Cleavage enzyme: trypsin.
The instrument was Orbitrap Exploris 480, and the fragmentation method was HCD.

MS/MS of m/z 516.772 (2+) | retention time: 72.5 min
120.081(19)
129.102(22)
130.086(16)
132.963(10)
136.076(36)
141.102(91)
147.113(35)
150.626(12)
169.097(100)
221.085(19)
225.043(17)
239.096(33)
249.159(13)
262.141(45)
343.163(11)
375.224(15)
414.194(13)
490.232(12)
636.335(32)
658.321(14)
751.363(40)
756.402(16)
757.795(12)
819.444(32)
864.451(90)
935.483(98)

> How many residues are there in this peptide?
9 residues long.

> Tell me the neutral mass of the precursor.
That works out to 1031.529 Da: (m/z − 1.00728) × 2.

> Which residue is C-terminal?
Lysine, i.e. K.

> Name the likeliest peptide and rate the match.
- PALDNFLDK (confidence 0.99)

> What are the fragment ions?
120.081: imm. F, 129.102: y1-H2O, 130.086: y1-NH3, 141.102: a2, 147.113: y1, 169.097: b2, 262.141: y2, 343.163: LDN internal, 375.224: y3, 490.232: LDNF internal, 636.335: y5, 658.321: b6, 751.363: y6, 864.451: y7, 935.483: y8

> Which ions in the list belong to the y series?
y1, y2, y3, y5, y6, y7 and y8.

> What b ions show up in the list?
b2 and b6.